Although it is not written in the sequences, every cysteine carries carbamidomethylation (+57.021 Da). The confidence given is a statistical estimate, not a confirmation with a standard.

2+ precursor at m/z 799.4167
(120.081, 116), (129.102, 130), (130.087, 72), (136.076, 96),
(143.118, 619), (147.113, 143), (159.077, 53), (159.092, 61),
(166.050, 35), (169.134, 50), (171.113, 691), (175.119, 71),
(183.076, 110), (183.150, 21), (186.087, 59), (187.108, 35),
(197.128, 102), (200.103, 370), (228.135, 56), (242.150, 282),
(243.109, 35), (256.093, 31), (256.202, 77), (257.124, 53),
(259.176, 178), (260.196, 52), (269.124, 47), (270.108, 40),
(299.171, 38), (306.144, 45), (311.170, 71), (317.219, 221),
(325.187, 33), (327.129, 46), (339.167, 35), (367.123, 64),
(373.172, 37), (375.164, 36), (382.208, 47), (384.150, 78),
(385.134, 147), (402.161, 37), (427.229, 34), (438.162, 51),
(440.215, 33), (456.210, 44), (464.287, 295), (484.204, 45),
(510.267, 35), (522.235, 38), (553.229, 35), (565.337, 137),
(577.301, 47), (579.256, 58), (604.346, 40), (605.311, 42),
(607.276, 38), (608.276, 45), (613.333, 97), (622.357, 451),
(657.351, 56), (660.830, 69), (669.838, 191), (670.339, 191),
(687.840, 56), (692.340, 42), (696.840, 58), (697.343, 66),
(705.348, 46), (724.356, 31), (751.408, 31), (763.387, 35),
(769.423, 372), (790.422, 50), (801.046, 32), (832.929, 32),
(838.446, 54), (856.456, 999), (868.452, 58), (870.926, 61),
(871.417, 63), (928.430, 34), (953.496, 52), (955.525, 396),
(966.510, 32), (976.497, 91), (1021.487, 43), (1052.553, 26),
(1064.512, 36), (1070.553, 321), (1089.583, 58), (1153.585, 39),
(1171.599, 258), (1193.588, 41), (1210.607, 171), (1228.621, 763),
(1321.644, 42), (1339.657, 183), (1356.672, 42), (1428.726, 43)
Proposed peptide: GLAQGTDVSFGTFGLK [0.99]
Modifications: none
Elemental formula: C72H112N18O23
Precursor mass error: +2.5 ppm
Precursor neutral mass: 1596.819 Da
Order taken from the database: G1-L2
Peaks accounted for:
mz,ion
120.081,Imm-F
129.102,y_1-H2O
130.087,y_1-NH3
143.118,a_2
147.113,y_1
159.077,int(GT)
171.113,b_2
186.087,int(QG)
187.108,int(VS)
200.103,int(AQ)
242.150,b_3
257.124,int(AQG)
260.196,y_2
306.144,int(FGT)
317.219,y_3
373.172,int(GTDV)
402.161,int(QGTD)
427.229,b_5
464.287,y_4
510.267,b_6-H2O
565.337,y_5
577.301,y_11-H2O++
604.346,y_6-H2O
622.357,y_6
669.838,y_13-H2O++
670.339,y_13-H2O++ isotope
724.356,b_8-H2O
751.408,y_7-H2O
769.423,y_7
838.446,y_8-H2O
856.456,y_8
955.525,y_9
1070.553,y_10
1153.585,y_11-H2O
1171.599,y_11
1210.607,y_12-H2O
1228.621,y_12
1339.657,y_13-NH3
1356.672,y_13

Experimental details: Proteins were digested with trypsin. Instrument: Q Exactive HF, HCD.